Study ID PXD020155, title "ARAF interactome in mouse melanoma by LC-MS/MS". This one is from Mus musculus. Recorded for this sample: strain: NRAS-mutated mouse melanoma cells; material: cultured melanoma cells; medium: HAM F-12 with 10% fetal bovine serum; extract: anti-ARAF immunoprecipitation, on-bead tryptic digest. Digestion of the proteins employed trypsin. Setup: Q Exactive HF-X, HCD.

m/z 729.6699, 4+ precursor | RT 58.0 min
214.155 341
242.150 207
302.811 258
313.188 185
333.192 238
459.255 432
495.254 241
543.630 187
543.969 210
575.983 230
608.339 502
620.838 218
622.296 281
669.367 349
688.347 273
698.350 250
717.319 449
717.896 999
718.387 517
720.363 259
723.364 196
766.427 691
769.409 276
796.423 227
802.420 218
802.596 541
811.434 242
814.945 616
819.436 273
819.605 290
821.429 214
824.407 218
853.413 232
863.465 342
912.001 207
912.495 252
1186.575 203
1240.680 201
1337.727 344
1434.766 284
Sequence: QLAQALLVKQPPPPPPPPHLSLHPSAGK
Estimated probability: 90%
Share of listed intensity explained: 57%
Bond coverage: 11 of 27
Protein's organism: Mus musculus
Neutral mass: 2914.650 Da
Order not shown by the fragments: Q1-L2, Q4-Q10, P17-L20, S21-H23, P24-K28
Interpreted peaks:
214.155 341 a2
242.150 207 b2
302.811 258 none
313.188 185 b3
333.192 238 none
459.255 432 y5
495.254 241 b5-NH3
543.630 187 y16+++
543.969 210 y16+++ M+1
575.983 230 y17+++
608.339 502 y18+++
620.838 218 y12++
622.296 281 none
669.367 349 y13++
688.347 273 none
698.350 250 none
717.319 449 none
717.896 999 y14++
718.387 517 none
720.363 259 none
723.364 196 none
766.427 691 y15++
769.409 276 none
796.423 227 y8
802.420 218 none
802.596 541 none
811.434 242 none
814.945 616 y16++
819.436 273 none
819.605 290 none
821.429 214 none
824.407 218 none
853.413 232 none
863.465 342 y17++
912.001 207 y18++
912.495 252 y18++ M+1
1186.575 203 none
1240.680 201 y12
1337.727 344 y13
1434.766 284 y14